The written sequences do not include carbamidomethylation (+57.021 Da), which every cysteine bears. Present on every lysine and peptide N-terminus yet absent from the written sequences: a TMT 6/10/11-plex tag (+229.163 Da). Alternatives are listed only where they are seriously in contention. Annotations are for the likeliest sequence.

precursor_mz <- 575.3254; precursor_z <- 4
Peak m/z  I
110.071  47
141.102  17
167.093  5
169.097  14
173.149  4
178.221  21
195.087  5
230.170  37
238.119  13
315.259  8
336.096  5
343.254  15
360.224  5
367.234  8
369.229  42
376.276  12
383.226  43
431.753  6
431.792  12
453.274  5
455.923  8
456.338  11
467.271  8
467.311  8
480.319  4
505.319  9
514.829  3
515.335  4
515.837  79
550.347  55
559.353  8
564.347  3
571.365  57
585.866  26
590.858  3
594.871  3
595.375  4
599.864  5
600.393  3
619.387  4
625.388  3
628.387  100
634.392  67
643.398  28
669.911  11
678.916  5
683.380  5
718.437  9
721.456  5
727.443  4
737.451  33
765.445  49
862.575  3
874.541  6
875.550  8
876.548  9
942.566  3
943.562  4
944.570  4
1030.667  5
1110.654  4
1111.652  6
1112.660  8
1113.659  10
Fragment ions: y1 +K at 376.276 | y2 +E at 505.319 | y3 +K at 862.575 | y3^2+ at 431.792 | y4^2+ +A at 467.311 | y5 +P at 1030.667 | y5^2+ at 515.837 | y8^2+ +PAS[Phospho] at 683.380 | y8^3+ at 455.923 | b1 +L at 343.254 | b2 +L at 456.338 | b3 +D at 571.365 | b4 +G at 628.387 | b5 +H at 765.445 | b5^2+ at 383.226 | b6^2+ +P at 431.753 | b7^2+ +A at 467.271 | y6-98^2+ at 550.347 | y7-98^2+ at 585.866 | y8-98^2+ at 634.392 | y9-98^2+ at 669.911 | y10-98^2+ at 718.437 | a1 at 315.259 | a4 at 600.393 | a5 at 737.451 | int. PA-28 at 141.102 | int. GH-28 at 167.093 | int. PA at 169.097 | int. GH at 195.087 | int. PAS[Phospho] at 336.096 | immonium H at 110.071 | intact tag at 230.170
Assignment: LLDGHPAPAS[Phospho]PAKEK
Estimated confidence: firm
Mods: phosphorylation on S10; Formula: C92[13C]12H172N22[15N]3O30P; Mass error: -1.2 ppm; Bonds covered: 12 of 14; Protein: Transmembrane protein 176B (Tmem176b, Q9R1Q6); Position in protein: 244-258; Taxon: Mus musculus; Order taken from the database: P8-S10

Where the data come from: Biological source: Mus musculus. Cleavage enzyme: trypsin. The spectra come from Orbitrap Fusion Lumos, and fragmentation was by HCD.